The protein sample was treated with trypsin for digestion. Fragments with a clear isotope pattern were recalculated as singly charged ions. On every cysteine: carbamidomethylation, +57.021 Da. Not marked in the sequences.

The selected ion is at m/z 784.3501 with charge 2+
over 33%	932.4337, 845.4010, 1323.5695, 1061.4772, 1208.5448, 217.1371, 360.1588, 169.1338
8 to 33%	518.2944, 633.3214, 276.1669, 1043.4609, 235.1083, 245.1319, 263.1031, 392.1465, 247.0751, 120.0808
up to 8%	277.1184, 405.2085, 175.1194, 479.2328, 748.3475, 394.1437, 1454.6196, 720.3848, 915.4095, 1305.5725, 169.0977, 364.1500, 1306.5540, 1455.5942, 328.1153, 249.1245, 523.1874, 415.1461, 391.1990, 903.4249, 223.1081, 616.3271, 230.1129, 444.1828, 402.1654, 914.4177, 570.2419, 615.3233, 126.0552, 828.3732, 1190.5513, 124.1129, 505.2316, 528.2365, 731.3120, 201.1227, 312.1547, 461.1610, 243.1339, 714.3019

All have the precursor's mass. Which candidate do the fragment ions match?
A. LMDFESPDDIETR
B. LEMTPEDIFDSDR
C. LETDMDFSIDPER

Answer: A, LMDFESPDDIETR. Count the b and y ions that match: 14 for A, 3 for B and 3 for C.

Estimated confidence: 99%
Marked peaks: y1+ = 175.12, y2+ = 276.17, y3+ = 405.21, y4+ = 518.29, y5+ = 633.32, y6+ = 748.35, y7+ = 845.40, y8+ = 932.43, y9+ = 1061.48, y10+ = 1208.54, y11+ = 1323.57, y12+ = 1454.62, b2+ = 245.13, b3+ = 360.16, y7-NH3+ = 828.37, y8-H2O+ = 914.42, y8-NH3+ = 915.41, y9-H2O+ = 1043.46, y11-H2O+ = 1305.57, y11-NH3+ = 1306.55, a2+ = 217.14, int. DF-CO = 235.11, int. IE = 243.13, int. MD = 247.08, int. FE-CO = 249.12, int. DF = 263.10, int. FE = 277.12, int. PDD = 328.12, int. FES = 364.15, int. DFE = 392.15, int. MDF = 394.14, int. SPDD = 415.15, int. MDFE = 523.19, int. PDDIE = 570.24, imm. F = 120.08